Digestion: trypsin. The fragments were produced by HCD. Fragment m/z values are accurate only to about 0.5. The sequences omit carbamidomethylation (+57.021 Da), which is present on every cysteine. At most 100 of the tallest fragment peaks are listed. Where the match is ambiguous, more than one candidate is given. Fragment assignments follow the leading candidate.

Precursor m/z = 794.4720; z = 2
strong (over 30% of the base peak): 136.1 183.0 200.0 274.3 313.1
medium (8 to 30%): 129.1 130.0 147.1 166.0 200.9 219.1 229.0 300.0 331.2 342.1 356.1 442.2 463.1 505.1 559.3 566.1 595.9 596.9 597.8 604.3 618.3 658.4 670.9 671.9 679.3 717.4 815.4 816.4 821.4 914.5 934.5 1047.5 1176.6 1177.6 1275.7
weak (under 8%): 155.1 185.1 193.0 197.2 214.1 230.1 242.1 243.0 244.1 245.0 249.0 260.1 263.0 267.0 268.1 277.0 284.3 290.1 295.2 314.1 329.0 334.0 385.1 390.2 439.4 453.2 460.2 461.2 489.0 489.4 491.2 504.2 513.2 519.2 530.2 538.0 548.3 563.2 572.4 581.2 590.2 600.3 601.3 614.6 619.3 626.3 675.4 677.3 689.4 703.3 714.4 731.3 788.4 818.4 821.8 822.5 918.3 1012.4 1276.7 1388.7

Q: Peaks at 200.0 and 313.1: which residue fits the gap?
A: The two peaks differ by 113.1; this matches leucine or isoleucine (L/I), residue mass 113.1.

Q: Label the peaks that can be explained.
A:
y(1) +K 147.1
y(2) +L 260.1
y(3) +A 331.2
y(4) +E 460.2
y(5) +V 559.3
y(6) +V 658.4
y(7) +Y 821.4
y(8) +L 934.5
y(9) +L 1047.5
y(10) +E 1176.6
y(11) +V 1275.7
y(12) +I 1388.7
b(2) +AQ 200.0
b(3) +I 313.1
y(1)-18 129.1
y(1)-17 130.0
y(2)-18 242.1
y(2)-17 243.0
y(4)-18 442.2
b(2)-17 183.0
b(3)-18 295.2
a(5) 513.2
a(6) 626.3
Imm-Y 136.1
y(10) iso1 1177.6
y(11) iso1 1276.7

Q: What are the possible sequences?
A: AQIVELLYVVEALK
Confidence: 99%

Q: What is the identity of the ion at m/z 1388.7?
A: m/z 1388.7 = y(12); the last 12 residues (IVELLYVVEALK), charge 1+.

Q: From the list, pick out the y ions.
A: y1, y2, y3, y4, y5, y6, y7, y8, y9, y10, y11 and y12.